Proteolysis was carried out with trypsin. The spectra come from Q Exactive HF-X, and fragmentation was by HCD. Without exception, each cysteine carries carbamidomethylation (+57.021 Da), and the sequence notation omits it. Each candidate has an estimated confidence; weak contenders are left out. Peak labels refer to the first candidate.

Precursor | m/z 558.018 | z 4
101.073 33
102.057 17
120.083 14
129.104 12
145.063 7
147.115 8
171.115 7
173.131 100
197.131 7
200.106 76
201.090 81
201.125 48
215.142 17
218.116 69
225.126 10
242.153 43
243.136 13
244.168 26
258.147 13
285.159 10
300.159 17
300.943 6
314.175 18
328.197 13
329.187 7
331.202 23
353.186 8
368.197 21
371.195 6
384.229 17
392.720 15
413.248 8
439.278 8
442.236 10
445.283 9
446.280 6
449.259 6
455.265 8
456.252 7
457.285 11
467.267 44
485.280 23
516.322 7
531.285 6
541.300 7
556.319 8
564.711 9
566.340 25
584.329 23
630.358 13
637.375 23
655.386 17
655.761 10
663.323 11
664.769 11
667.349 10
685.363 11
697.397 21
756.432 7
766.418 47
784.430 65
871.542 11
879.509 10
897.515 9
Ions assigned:
101.073,Imm-Q
102.057,Imm-E
129.104,y1-H2O
145.063,b2
147.115,y1
445.283,y4
516.322,y5
Proposed peptide: SGETEDATIADISVATNAGQIK with a calcium ion in place of two protons (+37.947 Da) (unlocalised), 0.40